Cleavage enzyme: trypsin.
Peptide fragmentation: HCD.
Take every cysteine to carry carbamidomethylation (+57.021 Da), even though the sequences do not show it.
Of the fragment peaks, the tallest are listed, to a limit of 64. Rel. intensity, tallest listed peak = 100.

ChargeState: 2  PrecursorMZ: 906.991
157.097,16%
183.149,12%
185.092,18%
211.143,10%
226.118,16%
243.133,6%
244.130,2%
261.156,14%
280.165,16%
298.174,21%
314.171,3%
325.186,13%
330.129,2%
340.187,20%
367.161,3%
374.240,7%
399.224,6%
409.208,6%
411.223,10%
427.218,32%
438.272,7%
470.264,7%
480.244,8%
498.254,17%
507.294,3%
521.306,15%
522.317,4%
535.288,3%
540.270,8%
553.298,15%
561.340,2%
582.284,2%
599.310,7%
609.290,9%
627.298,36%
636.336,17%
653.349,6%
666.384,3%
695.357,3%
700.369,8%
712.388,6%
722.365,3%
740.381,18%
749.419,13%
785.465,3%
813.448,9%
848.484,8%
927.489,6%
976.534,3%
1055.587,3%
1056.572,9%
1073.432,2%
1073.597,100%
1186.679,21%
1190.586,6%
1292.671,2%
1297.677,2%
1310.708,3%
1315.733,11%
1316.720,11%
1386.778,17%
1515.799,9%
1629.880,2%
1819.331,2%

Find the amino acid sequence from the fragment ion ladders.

Precursor m/z 906.991 at 2+ works out to 1811.967 Da neutral mass.

Here is the y series, read from the C-terminus and starting from water plus a proton (19.018):
y2 261.156: +242.138 = a gap that fits E + L/I, or K + N (order open)
y3 374.240: +113.084 = L/I
y4 521.306: +147.066 = F
y5 636.336: +115.030 = D
y6 749.419: +113.083 = L/I
y7 848.484: +99.065 = V
y8 976.534: +128.050 = Q
y9 1073.597: +97.063 = P
y10 1186.679: +113.082 = L/I
y11 1315.733: +129.054 = E
y12 1386.778: +71.045 = A
MH+ exceeds the last y ion by 426.20, corresponding to a gap, not read here

b ladder as read from the N-terminus, with a proton (1.007) as the base:
b2 185.092: +184.085 = a gap that fits P + S (order open)
b3 298.174: +113.082 = L/I
b4 427.218: +129.044 = E
b5 498.254: +71.036 = A
b6 627.298: +129.044 = E
b7 740.381: +113.083 = L/I
b(n) 1292.671: +552.290 = a gap, not read here

Sequence with mass gaps: (184.085 Da)LEAELPQVLDFL(242.138 Da). Read L as L or I.

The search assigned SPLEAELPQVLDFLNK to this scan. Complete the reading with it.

Gap 184.085 -> SP (184.085)
Gap 242.138 -> NK (242.138)
The peptide's calculated mass is 1811.967 Da.

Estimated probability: 0.99
Peak annotations:
mz,ion
157.097,a2+
183.149,internal PL-CO
185.092,b2+
211.143,internal PL
226.118,internal PQ
243.133,internal LE
244.130,y2-NH3+
261.156,y2+
280.165,b3-H2O+
298.174,b3+
314.171,internal LEA
325.186,internal PQV
330.129,internal EAE
340.187,internal PLE
374.240,y3+
399.224,a4+
409.208,b4-H2O+
411.223,internal PLEA
427.218,b4+
438.272,internal LPQV
470.264,a5+
480.244,b5-H2O+
498.254,b5+
521.306,y4+
553.298,internal PQVLD
609.290,b6-H2O+
627.298,b6+
636.336,y5+
653.349,internal PLEAEL
700.369,internal PQVLDF
712.388,a7+
722.365,b7-H2O+
740.381,b7+
749.419,y6+
848.484,y7+
976.534,y8+
1055.587,y9-H2O+
1056.572,y9-NH3+
1073.597,y9+
1186.679,y10+
1292.671,b12+
1315.733,y11+
1386.778,y12+
1515.799,y13+